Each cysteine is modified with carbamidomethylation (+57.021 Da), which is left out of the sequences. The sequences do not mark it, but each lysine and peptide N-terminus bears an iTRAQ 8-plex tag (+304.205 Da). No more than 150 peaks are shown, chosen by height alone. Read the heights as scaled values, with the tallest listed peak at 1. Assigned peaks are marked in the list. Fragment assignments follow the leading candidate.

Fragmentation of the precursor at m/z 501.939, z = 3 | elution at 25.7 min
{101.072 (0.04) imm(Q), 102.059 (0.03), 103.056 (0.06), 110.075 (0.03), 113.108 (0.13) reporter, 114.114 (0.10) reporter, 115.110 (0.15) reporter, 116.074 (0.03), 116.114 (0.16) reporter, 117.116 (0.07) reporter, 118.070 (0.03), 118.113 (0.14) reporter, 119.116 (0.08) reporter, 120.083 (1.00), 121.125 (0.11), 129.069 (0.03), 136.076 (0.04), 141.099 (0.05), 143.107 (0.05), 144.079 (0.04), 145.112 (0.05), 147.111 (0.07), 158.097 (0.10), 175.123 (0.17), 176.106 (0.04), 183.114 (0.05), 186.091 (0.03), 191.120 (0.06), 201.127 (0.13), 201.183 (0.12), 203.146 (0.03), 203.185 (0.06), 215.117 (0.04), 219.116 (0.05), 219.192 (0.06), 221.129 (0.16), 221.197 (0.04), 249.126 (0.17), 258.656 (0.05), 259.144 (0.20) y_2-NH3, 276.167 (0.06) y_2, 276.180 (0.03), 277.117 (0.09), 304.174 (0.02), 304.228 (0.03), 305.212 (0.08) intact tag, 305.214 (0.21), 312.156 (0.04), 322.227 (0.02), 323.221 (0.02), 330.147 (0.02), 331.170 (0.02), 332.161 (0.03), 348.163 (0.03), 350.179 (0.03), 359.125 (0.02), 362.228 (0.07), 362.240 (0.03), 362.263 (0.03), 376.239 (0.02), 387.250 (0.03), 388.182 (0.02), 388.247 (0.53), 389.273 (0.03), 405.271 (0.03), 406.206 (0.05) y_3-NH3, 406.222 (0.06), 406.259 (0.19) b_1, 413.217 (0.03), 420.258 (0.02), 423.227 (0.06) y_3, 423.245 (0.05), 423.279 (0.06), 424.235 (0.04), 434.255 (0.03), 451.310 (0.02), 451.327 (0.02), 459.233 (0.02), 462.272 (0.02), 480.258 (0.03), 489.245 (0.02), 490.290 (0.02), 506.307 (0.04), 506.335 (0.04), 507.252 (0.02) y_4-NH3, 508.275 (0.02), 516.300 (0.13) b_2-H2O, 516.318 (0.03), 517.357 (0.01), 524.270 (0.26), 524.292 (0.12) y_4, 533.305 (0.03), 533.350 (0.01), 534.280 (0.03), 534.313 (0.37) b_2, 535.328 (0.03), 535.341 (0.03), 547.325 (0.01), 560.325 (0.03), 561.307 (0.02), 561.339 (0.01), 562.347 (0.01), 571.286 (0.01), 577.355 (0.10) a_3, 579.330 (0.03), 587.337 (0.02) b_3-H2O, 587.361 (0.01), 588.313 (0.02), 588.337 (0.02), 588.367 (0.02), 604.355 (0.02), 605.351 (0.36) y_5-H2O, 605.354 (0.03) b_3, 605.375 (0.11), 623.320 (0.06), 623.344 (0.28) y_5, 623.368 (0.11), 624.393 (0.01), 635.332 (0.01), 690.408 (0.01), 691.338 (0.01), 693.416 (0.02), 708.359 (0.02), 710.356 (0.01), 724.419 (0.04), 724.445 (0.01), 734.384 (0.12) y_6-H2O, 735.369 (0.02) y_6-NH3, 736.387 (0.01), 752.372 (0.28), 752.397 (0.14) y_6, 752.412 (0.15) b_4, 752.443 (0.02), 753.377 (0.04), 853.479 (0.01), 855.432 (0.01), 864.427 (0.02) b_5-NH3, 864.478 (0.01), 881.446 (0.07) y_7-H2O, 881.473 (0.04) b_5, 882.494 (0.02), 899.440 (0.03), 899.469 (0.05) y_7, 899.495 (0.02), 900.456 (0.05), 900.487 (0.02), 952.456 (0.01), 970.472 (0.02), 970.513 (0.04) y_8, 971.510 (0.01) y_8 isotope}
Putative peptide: TQAFEVTFTR
ID confidence: 0.99
Alternative assignments: none in contention
Modifications: only the fixed ones; Backbone bonds with an ion: 8 of 9

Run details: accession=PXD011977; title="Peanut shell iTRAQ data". In terms of species, the sample is from Arachis hypogaea. Sample details: run type: fraction series; material: shell; extract: high-pH reversed-phase peptide fraction; itraq channels: mixed treatment conditions. The protease used was trypsin. The instrument was TripleTOF 5600.